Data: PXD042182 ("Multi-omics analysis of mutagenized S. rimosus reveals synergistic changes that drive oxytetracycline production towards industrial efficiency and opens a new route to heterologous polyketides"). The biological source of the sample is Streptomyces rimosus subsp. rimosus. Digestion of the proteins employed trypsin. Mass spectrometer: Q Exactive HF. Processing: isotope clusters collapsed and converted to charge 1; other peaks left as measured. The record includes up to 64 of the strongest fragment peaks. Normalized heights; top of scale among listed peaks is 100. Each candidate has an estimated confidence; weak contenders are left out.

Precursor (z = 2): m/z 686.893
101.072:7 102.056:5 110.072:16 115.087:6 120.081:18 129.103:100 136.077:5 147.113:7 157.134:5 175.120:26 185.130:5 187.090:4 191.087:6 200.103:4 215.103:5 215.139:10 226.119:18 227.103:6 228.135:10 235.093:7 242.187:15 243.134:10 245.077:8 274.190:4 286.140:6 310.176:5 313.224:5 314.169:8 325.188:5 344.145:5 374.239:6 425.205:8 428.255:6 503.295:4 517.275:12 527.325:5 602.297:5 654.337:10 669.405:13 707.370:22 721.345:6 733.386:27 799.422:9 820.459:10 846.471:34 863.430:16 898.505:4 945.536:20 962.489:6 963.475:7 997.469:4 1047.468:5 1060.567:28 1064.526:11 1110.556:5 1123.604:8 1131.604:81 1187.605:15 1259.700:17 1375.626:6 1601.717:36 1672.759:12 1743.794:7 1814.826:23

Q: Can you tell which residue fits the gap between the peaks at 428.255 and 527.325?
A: Measured gap 99.070 versus residue mass 99.068: a match to valine (V).

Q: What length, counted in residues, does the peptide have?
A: Length: 12 residues.

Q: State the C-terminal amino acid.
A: Arginine (R).

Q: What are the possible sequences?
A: LKADVITEQLSR
Confidence in the match: 0.99

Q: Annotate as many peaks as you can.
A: imm(Q) = 101.07; imm(E) = 102.06; y1 = 175.12; b2 = 242.19; int. ADV = 286.14; b3 = 313.22; b4 = 428.26; y4 = 503.30; b5 = 527.33; y6 = 733.39; y7 = 846.47; y8 = 945.54; y9 = 1060.57; y10 = 1131.60; y11 = 1259.70